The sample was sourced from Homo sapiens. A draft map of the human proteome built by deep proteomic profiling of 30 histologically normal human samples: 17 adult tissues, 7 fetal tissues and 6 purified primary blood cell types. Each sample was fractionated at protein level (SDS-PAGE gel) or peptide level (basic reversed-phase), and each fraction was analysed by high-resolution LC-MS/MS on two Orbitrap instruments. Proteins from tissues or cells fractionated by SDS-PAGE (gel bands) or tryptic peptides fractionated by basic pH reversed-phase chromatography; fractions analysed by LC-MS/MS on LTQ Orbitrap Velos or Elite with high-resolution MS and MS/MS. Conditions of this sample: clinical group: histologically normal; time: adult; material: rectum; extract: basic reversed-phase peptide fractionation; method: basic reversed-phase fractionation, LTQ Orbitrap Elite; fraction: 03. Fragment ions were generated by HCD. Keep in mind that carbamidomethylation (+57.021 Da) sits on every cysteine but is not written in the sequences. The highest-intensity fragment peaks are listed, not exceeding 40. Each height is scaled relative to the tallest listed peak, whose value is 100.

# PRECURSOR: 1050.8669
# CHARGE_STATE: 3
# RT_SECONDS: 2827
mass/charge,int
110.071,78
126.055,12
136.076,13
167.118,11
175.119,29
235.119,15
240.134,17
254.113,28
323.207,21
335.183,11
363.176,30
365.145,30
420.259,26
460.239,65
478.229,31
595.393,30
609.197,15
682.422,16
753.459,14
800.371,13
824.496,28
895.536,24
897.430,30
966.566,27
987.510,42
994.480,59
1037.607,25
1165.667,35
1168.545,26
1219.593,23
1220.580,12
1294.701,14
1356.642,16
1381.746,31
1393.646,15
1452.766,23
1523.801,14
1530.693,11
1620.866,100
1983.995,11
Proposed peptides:
* SSPPPKTEAASDPQHPAASEGAAAAAASPPLLR	99%
Molecular formula: C135H216N40O47
Error: +1.5 ppm
Intensity explained: 65%
Organism: Homo sapiens
Order taken from the database: S1-D12, P13-Q14, G21-A22, P29-L32
Annotated peaks: y18 = 1620.87, immonium H = 110.07, y13 = 1165.67, y15 = 1381.75, y5 = 595.39, int PQH = 363.18, y1 = 175.12, b3-H2O = 254.11, y8 = 824.50, y10 = 966.57, b12 = 1168.55, int PPPK = 420.26, y11 = 1037.61, y9 = 895.54, y16 = 1452.77, y26-H2O^2 = 1219.59, int PPK = 323.21, int PAA = 240.13, y6 = 682.42, int HP = 235.12, b14 = 1393.65, y14 = 1294.70, y17 = 1523.80, y7 = 753.46, b15 = 1530.69